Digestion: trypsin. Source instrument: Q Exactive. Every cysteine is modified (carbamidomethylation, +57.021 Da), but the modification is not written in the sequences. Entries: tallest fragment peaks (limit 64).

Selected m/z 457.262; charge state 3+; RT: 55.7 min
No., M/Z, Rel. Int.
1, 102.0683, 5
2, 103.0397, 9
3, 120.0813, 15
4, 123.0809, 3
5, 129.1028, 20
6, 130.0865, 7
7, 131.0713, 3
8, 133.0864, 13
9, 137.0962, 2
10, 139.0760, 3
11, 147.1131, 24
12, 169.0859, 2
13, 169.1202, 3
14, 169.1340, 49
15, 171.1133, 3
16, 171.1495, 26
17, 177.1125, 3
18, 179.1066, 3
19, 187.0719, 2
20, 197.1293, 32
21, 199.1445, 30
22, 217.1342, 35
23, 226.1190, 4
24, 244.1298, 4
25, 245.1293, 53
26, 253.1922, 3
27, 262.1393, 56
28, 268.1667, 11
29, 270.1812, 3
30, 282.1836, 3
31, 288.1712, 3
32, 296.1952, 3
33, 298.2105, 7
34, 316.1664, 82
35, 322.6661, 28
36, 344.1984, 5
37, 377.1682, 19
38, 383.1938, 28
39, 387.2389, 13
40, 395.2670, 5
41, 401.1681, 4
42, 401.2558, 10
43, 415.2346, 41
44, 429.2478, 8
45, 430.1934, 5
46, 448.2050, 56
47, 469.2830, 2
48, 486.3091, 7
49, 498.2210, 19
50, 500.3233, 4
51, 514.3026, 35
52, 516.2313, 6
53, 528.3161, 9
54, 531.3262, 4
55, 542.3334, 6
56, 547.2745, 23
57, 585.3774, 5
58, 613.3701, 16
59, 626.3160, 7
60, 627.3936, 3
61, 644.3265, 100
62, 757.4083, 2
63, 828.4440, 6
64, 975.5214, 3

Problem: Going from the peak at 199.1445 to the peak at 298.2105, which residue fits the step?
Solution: Here the gap is 99.0660, a match for valine (V) with its residue mass of 99.0684.

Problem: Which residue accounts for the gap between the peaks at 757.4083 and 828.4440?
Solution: Delta = 71.0357; match: alanine (A) (residue mass 71.0371).

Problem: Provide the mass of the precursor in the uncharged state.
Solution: 1368.764 Da, which is the difference m/z − 1.00728 multiplied by 3.

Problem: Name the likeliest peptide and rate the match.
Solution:
#1 VVVPFAIPVADDK (confident)

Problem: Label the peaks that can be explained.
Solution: [(120.0813, "imm(F)"), (129.1028, "y1-H2O"), (130.0865, "y1-NH3"), (147.1131, "y1"), (169.1340, "int. VP-CO"), (171.1133, "int. VA"), (171.1495, "a2"), (187.0719, "int. AD"), (197.1293, "int. VP"), (199.1445, "b2"), (217.1342, "int. PF-CO"), (244.1298, "y2-H2O"), (245.1293, "int. PF"), (262.1393, "y2"), (268.1667, "int. PVA"), (282.1836, "int. AIP"), (296.1952, "int. VVP"), (298.2105, "b3"), (316.1664, "int. PFA"), (322.6661, "y6++"), (344.1984, "int. VPF"), (377.1682, "y3"), (383.1938, "int. PVAD"), (395.2670, "b4"), (401.1681, "int. VADD"), (415.2346, "int. VPFA"), (429.2478, "int. PFAI"), (430.1934, "y4-H2O"), (448.2050, "y4"), (498.2210, "int. PVADD"), (542.3334, "b5"), (547.2745, "y5"), (585.3774, "a6"), (613.3701, "b6"), (626.3160, "y6-H2O"), (644.3265, "y6"), (757.4083, "y7"), (828.4440, "y8"), (975.5214, "y9")]

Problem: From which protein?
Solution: Ribosomal protein eL8/eL30/eS12/Gadd45 domain-containing protein (MDCFG202_LOCUS434198, A0A2H3G565, Gibberella zeae), residues 80 to 92; number of other genes with the same peptide: 1.

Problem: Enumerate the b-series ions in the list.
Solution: b2, b3, b4, b5 and b6.

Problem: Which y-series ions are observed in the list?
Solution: y1, y2, y3, y4, y5, y6, y7, y8 and y9.

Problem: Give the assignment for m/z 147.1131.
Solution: The peak at m/z 147.1131 is y1: the last residue (K), charge 1+.